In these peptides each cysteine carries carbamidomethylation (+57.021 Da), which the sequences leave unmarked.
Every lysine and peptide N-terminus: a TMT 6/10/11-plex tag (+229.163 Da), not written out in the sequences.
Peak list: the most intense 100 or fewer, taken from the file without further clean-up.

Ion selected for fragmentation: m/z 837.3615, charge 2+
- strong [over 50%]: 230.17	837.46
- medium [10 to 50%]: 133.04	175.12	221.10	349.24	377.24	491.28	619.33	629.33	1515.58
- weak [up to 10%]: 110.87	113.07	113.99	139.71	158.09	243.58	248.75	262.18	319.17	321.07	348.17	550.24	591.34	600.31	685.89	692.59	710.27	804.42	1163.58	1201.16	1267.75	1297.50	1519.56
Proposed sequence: FNQGQCCCAGSR
Assignment confidence: almost certain
Formula: C62[13C]4H105N22[15N]O22S3
Calculated monoisotopic mass: 1672.7071 Da
Mass error: +0.8 ppm
Backbone bonds with an ion: 8 of 11
Taxon: Homo sapiens
Measured neutral mass: 1672.708 Da
Cleavage: one end was not made by the enzyme
Peak annotations: 133.04 = immonium C(cam); 158.09 = y1-17; 175.12 = y1; 230.17 = cleaved tag; 319.17 = y3; 349.24 = a1; 377.24 = b1; 491.28 = b2; 550.24 = y5; 591.34 = a3; 619.33 = b3; 710.27 = y6; 804.42 = b5

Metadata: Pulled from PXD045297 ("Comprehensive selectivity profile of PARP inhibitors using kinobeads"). Material from Homo sapiens was analysed. Recorded for this sample: material: lysate mix of HEK293, K-562, HepG2 cells and placenta; method: kinobeads pull-down, TMT labelled. Proteins were proteolysed with trypsin.